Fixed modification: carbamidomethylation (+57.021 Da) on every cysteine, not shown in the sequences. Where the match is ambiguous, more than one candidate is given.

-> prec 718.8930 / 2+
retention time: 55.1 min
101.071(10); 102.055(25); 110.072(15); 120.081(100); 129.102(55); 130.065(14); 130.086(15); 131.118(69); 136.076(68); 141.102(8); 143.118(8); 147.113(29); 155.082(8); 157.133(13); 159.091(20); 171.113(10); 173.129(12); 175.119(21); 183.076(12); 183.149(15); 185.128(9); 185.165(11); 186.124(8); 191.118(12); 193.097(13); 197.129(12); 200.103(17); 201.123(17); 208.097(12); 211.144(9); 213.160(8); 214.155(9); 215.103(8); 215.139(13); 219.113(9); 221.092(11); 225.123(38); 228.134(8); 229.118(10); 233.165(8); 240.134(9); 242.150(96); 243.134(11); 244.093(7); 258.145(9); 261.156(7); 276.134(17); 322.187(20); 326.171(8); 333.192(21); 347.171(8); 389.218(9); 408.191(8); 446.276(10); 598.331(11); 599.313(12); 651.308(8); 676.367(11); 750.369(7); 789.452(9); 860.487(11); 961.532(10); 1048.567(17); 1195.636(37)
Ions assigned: 101.071 -> Q immonium | 102.055 -> E immonium | 120.081 -> F immonium | 129.102 -> y1-H2O | 130.086 -> y1-NH3 | 147.113 -> y1 | 159.091 -> W immonium | 214.155 -> a2 | 225.123 -> b2-NH3 | 242.150 -> b2 | 333.192 -> y2 | 389.218 -> b3 | 446.276 -> y3 | 676.367 -> y5 | 789.452 -> y6 | 860.487 -> y7 | 961.532 -> y8 | 1048.567 -> y9 | 1195.636 -> y10
Top hit: LQFSTALTEIWK
Reliability: firm
Elemental formula: C68H105N15O19
Monoisotopic mass: 1435.7711 Da
Error: +0.2 ppm
Intensity explained: 46%
Backbone bonds with an ion: 9 of 11
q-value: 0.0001
Source protein: Methionine--tRNA ligase (metG, A3DH74)
Location: 404-415
Measured neutral mass: 1435.771 Da
Order not shown by the fragments: L1-Q2, T8-E9

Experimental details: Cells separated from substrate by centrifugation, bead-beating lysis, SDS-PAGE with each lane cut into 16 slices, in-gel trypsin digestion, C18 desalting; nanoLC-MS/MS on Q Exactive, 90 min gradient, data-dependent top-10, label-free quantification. Sample details: organism: SEM1b microbial consortium (Ruminiclostridium thermocellum, Coprothermobacter proteolyticus, Methanothermobacter thermautotrophicus and others); material: cells from culture; medium: spruce cellulose medium; time: 23 h. Protease for the digest: trypsin. Instrument = Q Exactive; fragmentation = HCD.